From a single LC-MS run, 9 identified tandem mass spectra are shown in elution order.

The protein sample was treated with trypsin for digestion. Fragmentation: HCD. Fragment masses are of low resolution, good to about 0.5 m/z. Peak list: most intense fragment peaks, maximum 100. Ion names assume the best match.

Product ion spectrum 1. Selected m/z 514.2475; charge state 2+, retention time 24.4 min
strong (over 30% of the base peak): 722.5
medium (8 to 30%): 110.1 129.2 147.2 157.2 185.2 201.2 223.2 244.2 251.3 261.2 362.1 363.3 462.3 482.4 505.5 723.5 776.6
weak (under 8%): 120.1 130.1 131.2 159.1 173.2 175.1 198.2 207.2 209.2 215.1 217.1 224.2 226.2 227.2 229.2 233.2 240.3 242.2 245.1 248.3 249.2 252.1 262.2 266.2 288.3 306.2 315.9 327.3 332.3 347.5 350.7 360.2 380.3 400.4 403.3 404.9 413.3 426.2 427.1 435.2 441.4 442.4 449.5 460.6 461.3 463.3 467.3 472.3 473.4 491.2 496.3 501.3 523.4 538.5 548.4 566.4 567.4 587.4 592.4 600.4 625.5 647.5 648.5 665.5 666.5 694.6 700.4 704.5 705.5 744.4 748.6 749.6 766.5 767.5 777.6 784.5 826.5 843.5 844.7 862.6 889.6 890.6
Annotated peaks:
175.1  y1 +R
262.2  y2 +S
363.3  y3 +T
462.3  y4 +V
625.5  y5 +Y
722.5  y6 +P
362.1  y6++
159.1  b2 +TG
306.2  b3 +M(+15.99)
403.3  b4 +P
766.5  b7 +YVT
157.2  y1-H2O
244.2  y2-H2O
505.5  precursor-H2O++
463.3  y4 13C
723.5  y6 13C
Peptide: TGM(+15.99)PYVTSR (very high)
Modifications: oxidation on M3 | Chemical formula: C43H70N12O15S | Theoretical neutral mass: 1026.4804 Da | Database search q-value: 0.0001 | Neutral mass: 1026.480 Da

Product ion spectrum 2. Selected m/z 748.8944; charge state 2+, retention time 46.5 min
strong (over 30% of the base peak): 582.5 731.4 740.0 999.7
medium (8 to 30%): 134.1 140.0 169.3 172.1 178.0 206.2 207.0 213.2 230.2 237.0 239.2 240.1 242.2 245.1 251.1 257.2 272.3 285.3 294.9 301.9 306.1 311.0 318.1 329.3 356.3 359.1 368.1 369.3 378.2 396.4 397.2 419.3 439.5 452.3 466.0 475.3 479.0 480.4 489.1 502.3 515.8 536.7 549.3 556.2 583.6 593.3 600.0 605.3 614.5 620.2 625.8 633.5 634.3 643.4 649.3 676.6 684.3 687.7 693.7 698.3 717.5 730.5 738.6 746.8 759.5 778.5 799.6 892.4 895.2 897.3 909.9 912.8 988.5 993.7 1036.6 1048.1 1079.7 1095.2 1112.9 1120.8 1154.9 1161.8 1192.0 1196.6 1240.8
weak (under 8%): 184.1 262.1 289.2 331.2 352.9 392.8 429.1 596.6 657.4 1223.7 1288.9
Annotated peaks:
272.3  y2 +PR
329.3  y3 +G
582.5  y6 +PGV
738.6  y8 +GV
999.7  y11 +SSS
1240.8  y13 +QL
257.2  b2 +QQ
759.5  b7
1223.7  y13-NH3
239.2  b2-H2O
480.4  b4-H2O
799.6  b8-NH3
731.4  a7
740.0  precursor-H2O++
583.6  y6 13C
Peptide: QQQLSSSGVPGVGPR (very high)
Modifications: none | Chemical formula: C62H105N21O22 | Theoretical neutral mass: 1495.7743 Da | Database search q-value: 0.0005 | Neutral mass: 1495.774 Da

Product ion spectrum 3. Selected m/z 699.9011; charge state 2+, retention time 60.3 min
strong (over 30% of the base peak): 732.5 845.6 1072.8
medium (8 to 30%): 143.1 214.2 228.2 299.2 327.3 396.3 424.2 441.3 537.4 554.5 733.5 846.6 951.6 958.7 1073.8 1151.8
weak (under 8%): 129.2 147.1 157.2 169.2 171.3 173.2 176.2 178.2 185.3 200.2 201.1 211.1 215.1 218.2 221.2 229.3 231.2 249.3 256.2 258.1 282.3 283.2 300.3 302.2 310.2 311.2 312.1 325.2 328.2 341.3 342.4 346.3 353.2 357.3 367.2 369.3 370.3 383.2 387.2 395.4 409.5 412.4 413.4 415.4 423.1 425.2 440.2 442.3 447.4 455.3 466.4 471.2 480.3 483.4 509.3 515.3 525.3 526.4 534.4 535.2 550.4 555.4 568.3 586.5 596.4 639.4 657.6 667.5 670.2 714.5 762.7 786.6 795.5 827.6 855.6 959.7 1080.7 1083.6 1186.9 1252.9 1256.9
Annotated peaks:
147.1  y1 +K
218.2  y2 +A
346.3  y4 +GA
447.4  y5 +T
534.4  y6 +S
732.5  y8 +PT
845.6  y9 +I
958.7  y10 +I
1072.8  y11 +N
1256.9  y13 +AI
143.1  b2 +AA
214.2  b3 +A
327.3  b4 +I
441.3  b5 +N
554.5  b6 +I
667.5  b7 +I
1252.9  b14
200.2  y2-H2O
714.5  y8-H2O
827.6  y9-H2O
424.2  b5-NH3
537.4  b6-NH3
299.2  a4
526.4  a6
425.2  b5-NH3 13C
442.3  b5 13C
535.2  y6 13C
555.4  b6 13C
733.5  y8 13C
846.6  y9 13C
959.7  y10 13C
1073.8  y11 13C
Peptide: AAAINIIPTSTGAAK (very high)
Modifications: none | Chemical formula: C61H107N17O20 | Theoretical neutral mass: 1397.7878 Da | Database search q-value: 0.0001 | Neutral mass: 1397.788 Da

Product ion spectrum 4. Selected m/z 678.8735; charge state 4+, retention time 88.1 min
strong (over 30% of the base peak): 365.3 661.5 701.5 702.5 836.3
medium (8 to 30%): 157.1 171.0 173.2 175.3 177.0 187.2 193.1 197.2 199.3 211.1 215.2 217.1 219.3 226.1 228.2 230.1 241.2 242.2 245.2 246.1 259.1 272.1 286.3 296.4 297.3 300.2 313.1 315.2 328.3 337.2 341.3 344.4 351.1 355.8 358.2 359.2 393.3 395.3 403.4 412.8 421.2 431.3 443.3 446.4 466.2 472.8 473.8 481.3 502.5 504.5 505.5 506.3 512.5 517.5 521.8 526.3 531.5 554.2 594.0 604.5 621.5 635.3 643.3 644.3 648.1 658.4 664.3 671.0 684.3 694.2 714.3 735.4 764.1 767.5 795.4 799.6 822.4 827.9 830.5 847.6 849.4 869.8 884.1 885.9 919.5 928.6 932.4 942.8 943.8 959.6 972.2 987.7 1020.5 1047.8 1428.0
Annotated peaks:
175.3  y1 +R
446.4  y4 +GVD
517.5  y5 +A
604.5  y6 +S
701.5  y7 +P
830.5  y8 +E
943.8  y9 +I
328.3  b3 +LTI
502.5  b9++
714.3  b13++
836.3  b15++ +PF
885.9  b16++ +V
187.2  a2
702.5  y7 13C
Peptide: LTIPHPETNKPVVPFVIEPSAGVDR (very high)
Modifications: none | Chemical formula: C124H198N32O36 | Theoretical neutral mass: 2711.4647 Da | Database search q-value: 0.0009 | Neutral mass: 2711.465 Da

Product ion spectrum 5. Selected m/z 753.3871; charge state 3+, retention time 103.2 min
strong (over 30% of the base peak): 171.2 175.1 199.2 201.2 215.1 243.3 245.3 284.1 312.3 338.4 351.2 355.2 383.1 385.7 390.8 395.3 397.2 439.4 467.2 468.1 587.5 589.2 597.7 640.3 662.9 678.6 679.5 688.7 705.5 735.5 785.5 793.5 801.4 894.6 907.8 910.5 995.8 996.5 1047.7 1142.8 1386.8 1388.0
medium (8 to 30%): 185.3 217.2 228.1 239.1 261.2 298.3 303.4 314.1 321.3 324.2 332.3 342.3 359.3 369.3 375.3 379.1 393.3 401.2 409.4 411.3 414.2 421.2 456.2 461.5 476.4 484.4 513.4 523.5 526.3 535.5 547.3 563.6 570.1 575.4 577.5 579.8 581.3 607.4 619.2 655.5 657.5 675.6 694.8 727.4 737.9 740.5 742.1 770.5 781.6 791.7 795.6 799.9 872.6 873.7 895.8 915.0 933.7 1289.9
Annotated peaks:
175.1  y1 +R
476.4  y4 +STL
577.5  y5 +T
678.6  y6 +T
793.5  y7 +D
894.6  y8 +T
995.8  y9 +T
1142.8  y10 +F
1289.9  y11 +F
1386.8  y12 +P
199.2  b2 +VV
312.3  b3 +I
801.4  b9
872.6  b10 +A
727.4  b8-NH3
171.2  a2
679.5  y6 13C
1388.0  y12 13C
Peptide: VVIFGGGNGAPFFTTDTTSTLR (very high)
Modifications: none | Chemical formula: C102H156N26O32 | Theoretical neutral mass: 2257.1379 Da | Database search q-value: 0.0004 | Neutral mass: 2257.139 Da

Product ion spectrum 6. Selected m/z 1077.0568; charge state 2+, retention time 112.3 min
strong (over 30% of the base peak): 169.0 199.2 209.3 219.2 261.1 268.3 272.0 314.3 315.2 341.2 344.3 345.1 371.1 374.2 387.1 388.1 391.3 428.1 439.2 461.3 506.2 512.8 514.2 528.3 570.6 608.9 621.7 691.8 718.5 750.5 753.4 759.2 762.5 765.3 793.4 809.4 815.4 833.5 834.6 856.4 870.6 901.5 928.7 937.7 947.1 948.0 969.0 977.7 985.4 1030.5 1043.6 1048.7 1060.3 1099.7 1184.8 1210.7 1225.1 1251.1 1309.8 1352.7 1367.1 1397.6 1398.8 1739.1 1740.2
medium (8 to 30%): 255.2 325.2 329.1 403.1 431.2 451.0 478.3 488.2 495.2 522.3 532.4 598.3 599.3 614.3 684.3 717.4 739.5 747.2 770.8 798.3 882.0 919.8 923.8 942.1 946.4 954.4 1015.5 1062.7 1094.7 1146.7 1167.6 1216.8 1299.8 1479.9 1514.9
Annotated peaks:
261.1  y2 +NK
374.2  y3 +L
431.2  y4 +G
762.5  y7 +APY
833.5  y8 +A
1309.8  y12
1739.1  y17
954.4  y19++ +PA
344.3  b3 +VFP
219.2  a2
834.6  y8 13C
1740.2  y17 13C
Peptide: VFPAPGAGFTFDIAAPYGLNK (high)
Modifications: none | Chemical formula: C104H149N23O27 | Theoretical neutral mass: 2152.0993 Da | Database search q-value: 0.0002 | Neutral mass: 2152.099 Da

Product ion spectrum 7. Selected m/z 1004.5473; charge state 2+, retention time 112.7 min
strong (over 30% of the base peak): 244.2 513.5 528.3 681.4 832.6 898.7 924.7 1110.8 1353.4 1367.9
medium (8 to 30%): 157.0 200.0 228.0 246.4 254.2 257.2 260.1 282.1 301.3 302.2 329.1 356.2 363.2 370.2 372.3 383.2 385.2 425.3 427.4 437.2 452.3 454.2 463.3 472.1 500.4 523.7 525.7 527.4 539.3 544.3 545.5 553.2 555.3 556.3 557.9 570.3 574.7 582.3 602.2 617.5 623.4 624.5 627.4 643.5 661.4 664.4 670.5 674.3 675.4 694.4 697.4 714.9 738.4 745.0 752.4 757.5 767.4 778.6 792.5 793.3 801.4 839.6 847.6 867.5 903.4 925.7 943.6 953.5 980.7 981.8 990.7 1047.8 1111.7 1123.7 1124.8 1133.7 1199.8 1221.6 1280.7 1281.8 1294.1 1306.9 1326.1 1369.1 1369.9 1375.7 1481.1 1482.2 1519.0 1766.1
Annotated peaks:
544.3  y5
643.5  y6 +V
924.7  y9 +PAL
1110.8  y10 +W
1280.7  y12 +GL
1367.9  y13 +S
1481.1  y14 +L
528.3  b6
898.7  b10
527.4  y5-NH3
254.2  b3-H2O
623.4  b7-H2O
767.4  b9-H2O
301.3  a4
372.3  a5
500.4  a6
757.5  a9
244.2  y2 or a3
545.5  y5 13C
925.7  y9 13C
1111.7  y10 13C
1482.2  y14 13C
Peptide: ASLGAQLSGLWPALVQGDPK (very high)
Modifications: none | Chemical formula: C91H146N24O27 | Theoretical neutral mass: 2007.0789 Da | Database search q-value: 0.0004 | Neutral mass: 2007.080 Da

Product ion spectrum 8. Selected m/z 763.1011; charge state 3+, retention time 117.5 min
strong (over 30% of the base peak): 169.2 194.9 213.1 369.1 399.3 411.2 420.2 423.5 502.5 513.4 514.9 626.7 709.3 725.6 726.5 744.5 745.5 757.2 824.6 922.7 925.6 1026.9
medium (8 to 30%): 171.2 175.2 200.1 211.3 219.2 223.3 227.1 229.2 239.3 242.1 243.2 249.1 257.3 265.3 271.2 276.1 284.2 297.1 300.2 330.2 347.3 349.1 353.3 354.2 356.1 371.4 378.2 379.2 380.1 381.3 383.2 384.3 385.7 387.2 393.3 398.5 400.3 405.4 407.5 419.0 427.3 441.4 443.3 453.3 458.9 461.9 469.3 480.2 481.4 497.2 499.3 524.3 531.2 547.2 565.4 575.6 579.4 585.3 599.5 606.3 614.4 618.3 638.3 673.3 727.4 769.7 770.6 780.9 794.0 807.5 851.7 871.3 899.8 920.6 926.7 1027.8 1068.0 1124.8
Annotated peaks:
175.2  y1 +R
513.4  y5
725.6  y7 +VL
824.6  y8 +V
925.6  y9 +T
1124.8  y11 +AQ
257.3  b4
922.7  b11
353.3  b5-H2O
229.2  a4
757.2  precursor-H2O+++
726.5  y7 13C
926.7  y9 13C
Peptide: AAGGNPAQIAAQLAQTVVLPAGIR (very high)
Modifications: none | Chemical formula: C100H171N31O30 | Theoretical neutral mass: 2286.2808 Da | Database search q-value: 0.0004 | Neutral mass: 2286.281 Da

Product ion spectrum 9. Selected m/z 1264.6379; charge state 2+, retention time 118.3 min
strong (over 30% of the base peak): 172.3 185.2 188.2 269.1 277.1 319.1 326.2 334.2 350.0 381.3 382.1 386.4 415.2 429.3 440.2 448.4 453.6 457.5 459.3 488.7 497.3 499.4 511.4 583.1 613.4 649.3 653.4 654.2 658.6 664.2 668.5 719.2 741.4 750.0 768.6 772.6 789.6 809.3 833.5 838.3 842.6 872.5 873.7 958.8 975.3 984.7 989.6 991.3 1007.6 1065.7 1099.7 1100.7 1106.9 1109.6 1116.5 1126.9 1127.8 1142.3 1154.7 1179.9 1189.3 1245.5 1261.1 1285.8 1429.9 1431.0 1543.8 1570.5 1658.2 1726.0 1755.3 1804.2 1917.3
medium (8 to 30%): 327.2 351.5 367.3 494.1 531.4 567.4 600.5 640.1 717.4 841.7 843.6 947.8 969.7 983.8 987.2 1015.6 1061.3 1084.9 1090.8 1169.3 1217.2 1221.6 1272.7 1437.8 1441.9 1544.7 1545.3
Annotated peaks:
386.4  y3 +PNR
499.4  y4 +L
841.7  y7 +TQI
1126.9  y10 +GEV
1429.9  y13 +DST
1804.2  y16 +FNL
1917.3  y17 +L
872.5  b7
1099.7  b9 +NL
969.7  b8-NH3
1441.9  b13-H2O
1431.0  y13 13C
Peptide: DAYVYLFNLDSTGEVTQILPNR (high)
Modifications: none | Chemical formula: C114H174N28O37 | Theoretical neutral mass: 2527.2595 Da | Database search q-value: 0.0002 | Neutral mass: 2527.261 Da